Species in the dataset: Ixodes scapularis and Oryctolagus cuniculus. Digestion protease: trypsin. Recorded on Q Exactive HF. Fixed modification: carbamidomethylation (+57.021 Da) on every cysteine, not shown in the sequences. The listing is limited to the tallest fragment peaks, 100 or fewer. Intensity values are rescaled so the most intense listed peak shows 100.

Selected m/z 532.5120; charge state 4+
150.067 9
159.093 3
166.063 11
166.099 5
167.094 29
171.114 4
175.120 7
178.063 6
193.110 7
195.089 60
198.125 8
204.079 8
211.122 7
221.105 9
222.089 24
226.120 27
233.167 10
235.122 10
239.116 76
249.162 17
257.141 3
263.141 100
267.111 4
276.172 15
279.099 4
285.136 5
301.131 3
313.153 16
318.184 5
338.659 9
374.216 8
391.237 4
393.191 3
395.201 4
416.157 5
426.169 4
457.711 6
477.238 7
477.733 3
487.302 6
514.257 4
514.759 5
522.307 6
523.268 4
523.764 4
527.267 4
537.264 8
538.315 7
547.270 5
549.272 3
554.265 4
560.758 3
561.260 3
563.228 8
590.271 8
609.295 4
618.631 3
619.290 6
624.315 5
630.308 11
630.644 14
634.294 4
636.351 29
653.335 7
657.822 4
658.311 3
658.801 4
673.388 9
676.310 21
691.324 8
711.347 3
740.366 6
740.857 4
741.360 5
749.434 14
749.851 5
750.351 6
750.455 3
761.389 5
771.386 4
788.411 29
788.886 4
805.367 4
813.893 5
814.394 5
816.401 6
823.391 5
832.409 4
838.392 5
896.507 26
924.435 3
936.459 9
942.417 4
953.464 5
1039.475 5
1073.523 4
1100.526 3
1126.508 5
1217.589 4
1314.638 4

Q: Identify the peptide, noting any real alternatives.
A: THPQSPHEIFHYDFKPF
P(correct): 99%

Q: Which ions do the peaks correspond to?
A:
ion	m/z
a2	211.12
b2-H2O	221.11
b2	239.12
y2	263.14
PQS internal	313.15
y3-NH3	374.22
y3	391.24
b7(2+)	393.19
HYD internal	416.16
YDF internal	426.17
b8(2+)	457.71
y7(2+)	477.24
b9(2+)	514.26
b9(2+) M+1	514.76
HEIF internal	527.27
y4	538.32
PQSPH internal	547.27
YDFK internal	554.27
FHYD internal	563.23
PHEIF internal	624.32
y15(3+)	630.31
y15(3+) M+1	630.64
y5	653.34
PQSPHE internal	676.31
y11(2+)	740.37
y12(2+)	788.89
y6	816.40
y13-H2O(2+)	823.39
y13(2+)	832.41
b15-NH3(2+)	924.44
y15-NH3(2+)	936.46
y7	953.46
y8	1100.53

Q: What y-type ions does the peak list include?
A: y2, y3, y4, y5, y6, y7, y8, y11, y12, y13 and y15.

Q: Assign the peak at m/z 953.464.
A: Ion: y7. m/z: 953.464. Corresponds to the last 7 residues (HYDFKPF), charge 1+.

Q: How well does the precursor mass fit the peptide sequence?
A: Referenced to the computed m/z of 532.5075, the error is +8.4 ppm.

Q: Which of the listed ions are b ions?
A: b2, b7, b8 and b9.